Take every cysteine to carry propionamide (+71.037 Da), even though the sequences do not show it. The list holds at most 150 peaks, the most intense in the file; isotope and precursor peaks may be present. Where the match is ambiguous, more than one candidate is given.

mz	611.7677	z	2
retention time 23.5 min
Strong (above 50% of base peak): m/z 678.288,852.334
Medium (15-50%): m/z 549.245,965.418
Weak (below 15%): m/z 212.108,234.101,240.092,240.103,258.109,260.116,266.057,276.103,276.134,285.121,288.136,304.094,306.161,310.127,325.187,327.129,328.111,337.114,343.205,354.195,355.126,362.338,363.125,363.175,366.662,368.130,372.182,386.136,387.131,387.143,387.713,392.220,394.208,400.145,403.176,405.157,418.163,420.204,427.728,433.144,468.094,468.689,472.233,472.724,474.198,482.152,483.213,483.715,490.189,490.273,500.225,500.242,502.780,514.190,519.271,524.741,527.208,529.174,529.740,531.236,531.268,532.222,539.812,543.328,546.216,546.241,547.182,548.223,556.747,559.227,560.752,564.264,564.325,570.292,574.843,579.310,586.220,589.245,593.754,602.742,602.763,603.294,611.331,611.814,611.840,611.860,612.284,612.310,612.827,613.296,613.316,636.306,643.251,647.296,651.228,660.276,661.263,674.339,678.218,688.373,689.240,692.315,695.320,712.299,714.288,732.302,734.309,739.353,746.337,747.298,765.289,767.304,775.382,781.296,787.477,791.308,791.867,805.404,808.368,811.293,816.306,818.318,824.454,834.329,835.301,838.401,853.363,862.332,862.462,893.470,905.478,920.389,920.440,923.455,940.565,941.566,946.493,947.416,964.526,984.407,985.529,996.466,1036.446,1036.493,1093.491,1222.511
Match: EGALCEENMR
Certainty: 0.99
Error: +7.4 ppm
Matched intensity: 61%
Source protein: Elongation factor 2 (EEF2, P13639)
Location: 689-698
Peak identities:
258.109,b3
276.103,CE-CO internal
288.136,LC internal
304.094,CE internal
306.161,y2
403.176,y3-NH3
420.204,y3
483.213,y7^2
531.236,y4-H2O
532.222,y4-NH3
547.182,CEEN internal
549.245,y4
602.763,parent-H2O^2
660.276,y5-H2O
661.263,y5-NH3
678.288,y5
834.329,y6-H2O
835.301,y6-NH3
852.334,y6
947.416,y7-H2O
965.418,y7

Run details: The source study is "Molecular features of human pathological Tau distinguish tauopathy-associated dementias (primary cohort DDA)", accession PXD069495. The sample derives from Homo sapiens. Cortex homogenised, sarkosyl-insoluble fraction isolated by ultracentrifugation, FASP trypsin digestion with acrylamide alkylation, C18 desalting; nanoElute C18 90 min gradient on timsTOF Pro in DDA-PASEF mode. Recorded for this sample: material: cerebral cortex; clinical group: chronic traumatic encephalopathy; extract: sarkosyl-insoluble fraction. Digestion enzyme: trypsin. Spectra from timsTOF Pro.